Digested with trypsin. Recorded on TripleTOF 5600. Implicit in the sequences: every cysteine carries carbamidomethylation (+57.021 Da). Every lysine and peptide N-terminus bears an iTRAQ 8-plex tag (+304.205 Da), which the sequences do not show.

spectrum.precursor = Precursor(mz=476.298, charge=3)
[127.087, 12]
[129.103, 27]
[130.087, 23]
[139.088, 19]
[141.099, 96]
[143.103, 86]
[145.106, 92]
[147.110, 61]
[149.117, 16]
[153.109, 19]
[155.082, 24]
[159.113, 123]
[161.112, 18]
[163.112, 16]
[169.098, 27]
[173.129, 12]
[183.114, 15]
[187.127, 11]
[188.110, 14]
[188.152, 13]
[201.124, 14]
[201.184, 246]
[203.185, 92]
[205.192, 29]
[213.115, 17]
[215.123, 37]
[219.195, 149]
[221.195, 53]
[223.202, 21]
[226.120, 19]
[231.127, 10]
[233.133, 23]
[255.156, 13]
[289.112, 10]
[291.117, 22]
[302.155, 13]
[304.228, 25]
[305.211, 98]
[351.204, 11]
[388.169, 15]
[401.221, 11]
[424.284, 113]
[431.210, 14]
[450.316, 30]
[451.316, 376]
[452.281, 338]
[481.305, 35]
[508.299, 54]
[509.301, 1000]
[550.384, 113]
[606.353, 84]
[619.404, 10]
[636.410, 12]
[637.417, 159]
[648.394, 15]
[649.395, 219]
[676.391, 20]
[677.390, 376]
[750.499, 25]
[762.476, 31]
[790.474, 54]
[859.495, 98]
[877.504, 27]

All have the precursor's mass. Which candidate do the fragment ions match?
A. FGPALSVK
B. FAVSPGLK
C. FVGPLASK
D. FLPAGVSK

Answer: A

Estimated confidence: near certain, 99%
Assignments: int(GP-CO) 127.087 | int(GP) 155.082 | int(PA) 169.098 | int(LS-CO) 173.129 | int(LS) 201.124 | int(GPA) 226.120 | whole tag 305.211 | a1 424.284 | y1 451.316 | b1 452.281 | a2 481.305 | b2 509.301 | y2 550.384 | b3 606.353 | y3-H2O 619.404 | y3 637.417 | a4 649.395 | b4 677.390 | y4 750.499 | a5 762.476 | b5 790.474 | b6-H2O 859.495 | b6 877.504